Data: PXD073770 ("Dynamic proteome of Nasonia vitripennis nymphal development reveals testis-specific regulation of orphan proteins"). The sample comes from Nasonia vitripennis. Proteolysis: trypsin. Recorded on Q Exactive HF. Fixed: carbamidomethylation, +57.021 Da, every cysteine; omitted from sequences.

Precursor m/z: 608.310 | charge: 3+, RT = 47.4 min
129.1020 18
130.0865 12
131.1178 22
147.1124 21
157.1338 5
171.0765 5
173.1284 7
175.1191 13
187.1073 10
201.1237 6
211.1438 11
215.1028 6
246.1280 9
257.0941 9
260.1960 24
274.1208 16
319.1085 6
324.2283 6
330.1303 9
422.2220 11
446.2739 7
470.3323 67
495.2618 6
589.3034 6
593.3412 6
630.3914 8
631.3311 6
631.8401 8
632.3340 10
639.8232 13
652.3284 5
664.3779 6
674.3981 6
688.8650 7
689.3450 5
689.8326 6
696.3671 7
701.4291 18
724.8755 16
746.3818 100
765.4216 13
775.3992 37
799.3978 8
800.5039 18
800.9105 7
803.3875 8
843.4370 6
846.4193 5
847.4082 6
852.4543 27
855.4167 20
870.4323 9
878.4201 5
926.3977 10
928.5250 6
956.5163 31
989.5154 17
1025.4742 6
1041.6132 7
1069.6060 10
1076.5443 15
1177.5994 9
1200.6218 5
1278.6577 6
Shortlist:
  ICTGLTTSHSTAFGITR - 99%
PTMs: only the fixed ones
Formula: C77H127N23O26S
Calculated monoisotopic mass: 1821.9043 Da
Matched intensity: 31%
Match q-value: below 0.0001
From protein: Cytochrome b-c1 complex subunit 2, mitochondrial (100124277, A0A7M6UFT2)
Residues: 80-96
Residues whose order the peaks leave open: G14-T16
Peaks accounted for:
129.1020 18 unassigned
130.0865 12 unassigned
131.1178 22 unassigned
147.1124 21 unassigned
157.1338 5 unassigned
171.0765 5 unassigned
173.1284 7 unassigned
175.1191 13 y1
187.1073 10 unassigned
201.1237 6 unassigned
211.1438 11 unassigned
215.1028 6 unassigned
246.1280 9 a2
257.0941 9 unassigned
260.1960 24 unassigned
274.1208 16 b2
319.1085 6 internal-CTG
324.2283 6 unassigned
330.1303 9 unassigned
422.2220 11 unassigned
446.2739 7 y4
470.3323 67 unassigned
495.2618 6 y9^2
589.3034 6 y11^2
593.3412 6 y5
630.3914 8 unassigned
631.3311 6 unassigned
631.8401 8 unassigned
632.3340 10 unassigned
639.8232 13 y12^2
652.3284 5 unassigned
664.3779 6 y6
674.3981 6 unassigned
688.8650 7 unassigned
689.3450 5 unassigned
689.8326 6 unassigned
696.3671 7 y13^2
701.4291 18 unassigned
724.8755 16 y14^2
746.3818 100 unassigned
765.4216 13 y7
775.3992 37 y15^2
799.3978 8 unassigned
800.5039 18 unassigned
800.9105 7 unassigned
803.3875 8 unassigned
843.4370 6 unassigned
846.4193 5 y16-H2O^2
847.4082 6 unassigned
852.4543 27 y8
855.4167 20 y16^2
870.4323 9 unassigned
878.4201 5 unassigned
926.3977 10 unassigned
928.5250 6 unassigned
956.5163 31 unassigned
989.5154 17 y9
1025.4742 6 unassigned
1041.6132 7 unassigned
1069.6060 10 unassigned
1076.5443 15 y10
1177.5994 9 y11
1200.6218 5 unassigned
1278.6577 6 y12